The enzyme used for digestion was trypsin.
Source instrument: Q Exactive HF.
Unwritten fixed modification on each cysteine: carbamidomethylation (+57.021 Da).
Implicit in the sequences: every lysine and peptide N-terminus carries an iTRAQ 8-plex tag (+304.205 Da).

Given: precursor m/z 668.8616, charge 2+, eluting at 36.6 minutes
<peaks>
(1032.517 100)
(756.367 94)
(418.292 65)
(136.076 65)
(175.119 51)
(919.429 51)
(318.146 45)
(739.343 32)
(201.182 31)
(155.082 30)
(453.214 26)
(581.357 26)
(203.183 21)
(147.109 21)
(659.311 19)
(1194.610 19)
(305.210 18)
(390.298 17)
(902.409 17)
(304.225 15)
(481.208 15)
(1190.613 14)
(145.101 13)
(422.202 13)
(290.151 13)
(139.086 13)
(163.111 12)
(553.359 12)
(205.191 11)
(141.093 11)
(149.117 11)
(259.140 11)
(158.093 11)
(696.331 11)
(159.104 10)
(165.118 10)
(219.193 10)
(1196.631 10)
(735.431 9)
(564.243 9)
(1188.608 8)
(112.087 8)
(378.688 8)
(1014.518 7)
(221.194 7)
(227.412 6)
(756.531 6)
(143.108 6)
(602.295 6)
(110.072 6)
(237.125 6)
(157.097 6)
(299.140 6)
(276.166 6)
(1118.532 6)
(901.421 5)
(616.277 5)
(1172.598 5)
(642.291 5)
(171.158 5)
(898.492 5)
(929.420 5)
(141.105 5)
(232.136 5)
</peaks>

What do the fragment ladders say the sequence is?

A precursor at m/z 668.8616 with charge 2+ means a neutral mass of 1335.709 Da.

With water plus a proton (19.018) as the starting point, the y ladder from the C-terminus reads:
y1 175.119: +156.101 = R
y2 276.166: +101.047 = T
y4 602.295: +326.129 = a mass that would fit Y + Y
y5 659.311: +57.016 = G
y6 756.367: +97.056 = P
y7 919.429: +163.062 = Y
Last y -> MH+ (whole peptide): 417.29 = L/I with the terminal +304.21

b series, read from the N-terminus, starting from a proton (1.007):
b1 418.292: +417.285 = L/I with the terminal +304.21
b2 581.357: +163.065 = Y
b4 735.431: +154.074 = tentatively G + P, order unknown
b5 898.492: +163.061 = Y
Taking water and the last b ion from MH+ leaves 420.21 = a stretch that the mass alone does not identify

Given the precursor mass, the b ion at 898.492 and the y ion at 276.166 break bonds that are 163.07 apart: Y

So the match is LYPGYYTR, and its mass works out to 1335.713 Da. The masses do not tell L from I, so that choice is not read from the ladders.

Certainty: 0.99
What each peak is:
m/z 175.119: y1 +R
m/z 276.166: y2 +T
m/z 602.295: y4 +YY
m/z 659.311: y5 +G
m/z 756.367: y6 +P
m/z 378.688: y6++
m/z 919.429: y7 +Y
m/z 418.292: b1 +L
m/z 581.357: b2 +Y
m/z 735.431: b4 +PG
m/z 898.492: b5 +Y
m/z 158.093: y1-NH3
m/z 259.140: y2-NH3
m/z 422.202: y3-NH3
m/z 642.291: y5-NH3
m/z 739.343: y6-NH3
m/z 901.421: y7-H2O
m/z 902.409: y7-NH3
m/z 390.298: a1
m/z 553.359: a2
m/z 155.082: internal-PG
m/z 318.146: internal-YPG
m/z 481.208: internal-YPGY
m/z 112.087: imm R-NH3
m/z 136.076: imm Y
m/z 305.210: cleaved tag